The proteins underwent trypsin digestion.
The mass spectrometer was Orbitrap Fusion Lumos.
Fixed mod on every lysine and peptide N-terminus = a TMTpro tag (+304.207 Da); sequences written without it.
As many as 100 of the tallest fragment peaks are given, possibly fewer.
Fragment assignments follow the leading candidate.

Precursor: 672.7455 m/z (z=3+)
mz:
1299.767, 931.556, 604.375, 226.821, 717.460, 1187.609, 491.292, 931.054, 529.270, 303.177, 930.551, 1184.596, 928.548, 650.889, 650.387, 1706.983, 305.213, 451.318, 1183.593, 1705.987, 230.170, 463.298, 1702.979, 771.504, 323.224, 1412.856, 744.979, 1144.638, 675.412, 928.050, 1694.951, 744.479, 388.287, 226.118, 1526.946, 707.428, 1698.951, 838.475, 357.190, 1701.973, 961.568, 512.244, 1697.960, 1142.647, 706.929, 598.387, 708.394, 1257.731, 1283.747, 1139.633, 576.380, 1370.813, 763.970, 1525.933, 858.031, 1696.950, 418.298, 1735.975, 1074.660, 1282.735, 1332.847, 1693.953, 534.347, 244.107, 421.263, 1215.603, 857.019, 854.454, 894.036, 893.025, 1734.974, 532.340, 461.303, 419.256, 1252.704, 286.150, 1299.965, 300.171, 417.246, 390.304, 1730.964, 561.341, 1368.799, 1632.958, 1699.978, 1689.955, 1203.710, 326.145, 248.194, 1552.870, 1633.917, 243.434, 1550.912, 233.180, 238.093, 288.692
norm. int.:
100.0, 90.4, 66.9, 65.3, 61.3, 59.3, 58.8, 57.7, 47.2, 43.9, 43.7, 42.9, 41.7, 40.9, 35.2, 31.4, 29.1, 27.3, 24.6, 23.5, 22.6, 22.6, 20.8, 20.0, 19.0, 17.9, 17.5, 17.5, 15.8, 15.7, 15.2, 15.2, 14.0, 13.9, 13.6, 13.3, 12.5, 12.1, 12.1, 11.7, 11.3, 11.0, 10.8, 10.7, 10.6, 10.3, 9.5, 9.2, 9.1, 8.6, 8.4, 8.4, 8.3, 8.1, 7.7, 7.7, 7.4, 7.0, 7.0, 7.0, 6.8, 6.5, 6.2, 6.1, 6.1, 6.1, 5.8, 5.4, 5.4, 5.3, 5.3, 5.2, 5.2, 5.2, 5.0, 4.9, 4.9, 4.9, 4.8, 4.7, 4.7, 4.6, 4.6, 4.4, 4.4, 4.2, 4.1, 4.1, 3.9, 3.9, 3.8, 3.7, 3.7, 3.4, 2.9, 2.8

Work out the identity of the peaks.
303.18: y(2) +QR
529.27: y(4) +PE
961.57: y(5) +K
1074.66: y(6) +L
1299.77: y(8) +PQ
650.39: y(8)++
1412.86: y(9) +L
706.93: y(9)++
1525.93: y(10) +L
491.29: b(1) +W
604.38: b(2) +L
717.46: b(3) +L
744.48: b(7)++
286.15: y(2)-NH3
512.24: y(4)-NH3
1282.74: y(8)-NH3
463.30: a(1)
576.38: a(2)
771.50: internal PQLK
305.21: whole tag
650.89: y(8)++ 13C
707.43: y(9)++ 13C
744.98: b(7)++ 13C
1283.75: y(8)-NH3 13C
1526.95: y(10) 13C

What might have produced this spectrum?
{"WLLPQLKPEQR": 0.99}